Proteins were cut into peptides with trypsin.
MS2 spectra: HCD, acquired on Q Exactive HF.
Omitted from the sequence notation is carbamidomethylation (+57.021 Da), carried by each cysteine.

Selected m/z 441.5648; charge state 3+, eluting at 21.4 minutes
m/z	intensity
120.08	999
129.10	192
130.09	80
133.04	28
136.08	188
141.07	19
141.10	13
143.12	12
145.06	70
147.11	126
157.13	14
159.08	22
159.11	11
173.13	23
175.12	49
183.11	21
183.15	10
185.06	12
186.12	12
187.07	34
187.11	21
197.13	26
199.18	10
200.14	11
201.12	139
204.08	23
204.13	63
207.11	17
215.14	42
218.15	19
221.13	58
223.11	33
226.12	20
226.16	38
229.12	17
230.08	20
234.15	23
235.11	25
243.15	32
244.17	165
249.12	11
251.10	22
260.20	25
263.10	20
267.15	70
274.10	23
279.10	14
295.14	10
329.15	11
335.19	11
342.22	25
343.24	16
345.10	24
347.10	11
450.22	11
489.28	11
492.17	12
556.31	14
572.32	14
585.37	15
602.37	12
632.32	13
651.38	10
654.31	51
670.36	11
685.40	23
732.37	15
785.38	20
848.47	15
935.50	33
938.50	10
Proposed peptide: SGELSYLRPDGK isolated at M+1
Estimated probability: 90%
Not ruled out: FFDNDVNKVPK, 5%
More than one peptide fits the precursor and some of the fragments.
Elemental formula: C57H92N16O20 | Calculated monoisotopic mass: 1320.6674 Da | Matched intensity: 26% | Neutral mass: 1321.673 Da (M+1 peak)
Assigned peaks, taking the likeliest candidate: y(1)-18 at 129.10; Y immonium at 136.08; y(1) at 147.11; y(1)-17 at 130.09; b(2) at 145.06; y(2) at 204.13; y(8) at 935.50; y(6) at 685.40; b(3) at 274.10; y(2)-17 at 187.11; y(7) at 848.47; y(5) at 572.32; y(2)-18 at 186.12